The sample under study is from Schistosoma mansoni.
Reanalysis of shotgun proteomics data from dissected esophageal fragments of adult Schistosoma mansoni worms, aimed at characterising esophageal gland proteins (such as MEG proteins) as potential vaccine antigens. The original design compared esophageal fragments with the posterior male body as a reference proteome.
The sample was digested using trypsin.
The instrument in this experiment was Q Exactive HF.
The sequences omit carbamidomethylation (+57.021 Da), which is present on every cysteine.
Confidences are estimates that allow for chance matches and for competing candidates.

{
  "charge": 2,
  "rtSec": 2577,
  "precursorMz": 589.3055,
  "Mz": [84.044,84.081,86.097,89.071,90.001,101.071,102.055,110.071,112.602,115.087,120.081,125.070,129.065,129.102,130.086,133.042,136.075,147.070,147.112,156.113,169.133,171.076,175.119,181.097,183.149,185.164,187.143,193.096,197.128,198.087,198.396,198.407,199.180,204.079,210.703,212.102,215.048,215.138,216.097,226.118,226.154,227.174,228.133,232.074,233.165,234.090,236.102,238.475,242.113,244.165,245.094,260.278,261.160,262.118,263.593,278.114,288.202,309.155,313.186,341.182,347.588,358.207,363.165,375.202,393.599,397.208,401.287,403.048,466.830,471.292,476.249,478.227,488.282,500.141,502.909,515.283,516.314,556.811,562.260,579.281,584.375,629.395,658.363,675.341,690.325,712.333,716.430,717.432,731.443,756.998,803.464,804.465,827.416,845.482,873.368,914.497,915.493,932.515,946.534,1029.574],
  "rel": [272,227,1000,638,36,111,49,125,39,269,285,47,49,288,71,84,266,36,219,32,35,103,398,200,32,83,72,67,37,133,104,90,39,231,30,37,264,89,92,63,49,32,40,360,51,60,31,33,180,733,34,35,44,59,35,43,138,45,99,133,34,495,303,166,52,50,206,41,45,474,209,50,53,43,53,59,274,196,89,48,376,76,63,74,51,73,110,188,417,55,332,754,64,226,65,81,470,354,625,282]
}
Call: ACTNFIINPK
Conf.: 99%
Modified residues: only the fixed ones; Error: +0.3 ppm; Matched intensity: 43%; Observed mass: 1176.596 Da; Order taken from the database: A1-C2
Annotated peaks:
m/z 84.081: imm K-NH3
m/z 86.097: imm L/I
m/z 120.081: imm F
m/z 129.102: y1-H2O
m/z 130.086: y1-NH3
m/z 133.042: imm C(cam)
m/z 147.112: y1
m/z 204.079: a2
m/z 226.154: y2-H2O
m/z 232.074: b2
m/z 244.165: y2
m/z 341.182: y3-NH3
m/z 358.207: y3
m/z 363.165: internal TNF
m/z 375.202: internal NFI
m/z 471.292: y4
m/z 476.249: internal TNFI
m/z 488.282: internal NFII
m/z 584.375: y5
m/z 731.443: y6
m/z 845.482: y7
m/z 946.534: y8